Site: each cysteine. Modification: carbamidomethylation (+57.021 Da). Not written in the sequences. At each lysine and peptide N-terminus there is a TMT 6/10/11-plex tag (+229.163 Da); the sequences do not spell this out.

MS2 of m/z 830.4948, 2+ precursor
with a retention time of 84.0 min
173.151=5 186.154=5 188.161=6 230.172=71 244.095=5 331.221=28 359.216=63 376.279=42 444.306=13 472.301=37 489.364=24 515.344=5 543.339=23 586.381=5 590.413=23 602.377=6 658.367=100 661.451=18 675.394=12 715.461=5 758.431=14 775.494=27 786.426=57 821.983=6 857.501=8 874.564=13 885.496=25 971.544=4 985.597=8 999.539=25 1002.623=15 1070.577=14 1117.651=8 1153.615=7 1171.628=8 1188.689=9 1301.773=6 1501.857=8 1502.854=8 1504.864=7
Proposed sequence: ELADQVNATLK (prob. 99%)
Formula: C67[13C]8H128N16[15N]2O23
Matched intensity: 91%
Residues the ladder does not order: none
Interpreted peaks:
mz,ion
658.367,b_4
230.172,cleaved tag
359.216,b_1
786.426,b_5
376.279,y_1
472.301,b_2
331.221,a_1
775.494,y_5
885.496,b_6
999.539,b_7
489.364,y_2
543.339,b_3
590.413,y_3
661.451,y_4
1002.623,y_7
758.431,a_5
1070.577,b_8
444.306,a_2
874.564,y_6
1188.689,y_9
1117.651,y_8
1171.628,b_9
985.597,y_7-NH3
857.501,a_6
1153.615,b_9-H2O
1301.773,y_10
821.983,prec-NH3++
515.344,a_3
244.095,internal-DQ
971.544,a_7

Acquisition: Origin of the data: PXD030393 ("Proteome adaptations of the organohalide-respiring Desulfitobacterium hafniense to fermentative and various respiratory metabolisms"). The sample was obtained from Desulfitobacterium hafniense DCB-2. Experimental condition: strain: DCB-2; material: cells; extract: OFF-Gel peptide fraction; fraction: 01. Proteolytic enzyme: trypsin. The mass spectrometer used was Orbitrap Fusion Lumos, with HCD as the fragmentation method.